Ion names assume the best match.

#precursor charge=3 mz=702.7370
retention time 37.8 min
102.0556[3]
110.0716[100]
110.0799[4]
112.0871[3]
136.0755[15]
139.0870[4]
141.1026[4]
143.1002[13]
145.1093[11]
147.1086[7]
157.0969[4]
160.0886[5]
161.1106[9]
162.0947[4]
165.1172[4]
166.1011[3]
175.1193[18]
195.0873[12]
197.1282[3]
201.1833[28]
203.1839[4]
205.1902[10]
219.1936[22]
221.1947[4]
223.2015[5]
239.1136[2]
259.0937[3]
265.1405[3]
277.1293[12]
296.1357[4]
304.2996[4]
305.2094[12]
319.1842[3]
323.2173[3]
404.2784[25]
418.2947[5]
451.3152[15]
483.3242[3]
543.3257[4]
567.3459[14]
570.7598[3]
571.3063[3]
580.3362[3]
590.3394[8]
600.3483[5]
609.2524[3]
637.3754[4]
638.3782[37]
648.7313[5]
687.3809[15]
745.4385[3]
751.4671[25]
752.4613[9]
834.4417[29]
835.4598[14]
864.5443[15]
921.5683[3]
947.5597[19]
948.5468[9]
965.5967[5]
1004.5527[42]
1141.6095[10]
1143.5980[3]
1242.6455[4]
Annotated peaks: {"imm H": 110.0716, "imm R-NH3": 112.0871, "imm Y": 136.0755, "y(1)": 175.1193, "int(HG)": 195.0873, "int(TH)": 239.1136, "int(THG)": 296.1357, "b(1)": 404.2784, "y(5)": 543.3257, "b(2)": 567.3459, "y(11)^2": 571.3063, "b(8)^2": 580.3362, "y(6)": 600.3483, "b(3)": 638.3782, "y(7)": 687.3809, "b(4)": 751.4671, "y(8)": 834.4417, "b(5)": 864.5443, "b(6)": 965.5967, "y(10)": 1004.5527, "y(11)": 1141.6095, "y(12)": 1242.6455}
First choice: [iTRAQ8plex]-VYAILTHGIFSGPAISR, probability 0.99
Molecular formula: C91[13C]7H156N25[15N]O25
Monoisotopic mass: 2105.1940 Da
Precursor mass error: -2.3 ppm
Explained intensity: 57%
Backbone bonds with an ion: 13 of 16
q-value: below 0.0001
Neutral mass: 2105.189 Da

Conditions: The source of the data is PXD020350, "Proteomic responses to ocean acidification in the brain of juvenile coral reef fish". Species of origin: Acanthochromis polyacanthus. Recorded for this sample: material: whole brain; time: juvenile, 5 weeks old; extract: protein, tryptic peptides, SCX fractionated; mixed channels: control and elevated CO2 (short-term, long-term, inter-generational) for sensitive and tolerant parental phenotypes. The protease here was trypsin. Source instrument: Q Exactive HF.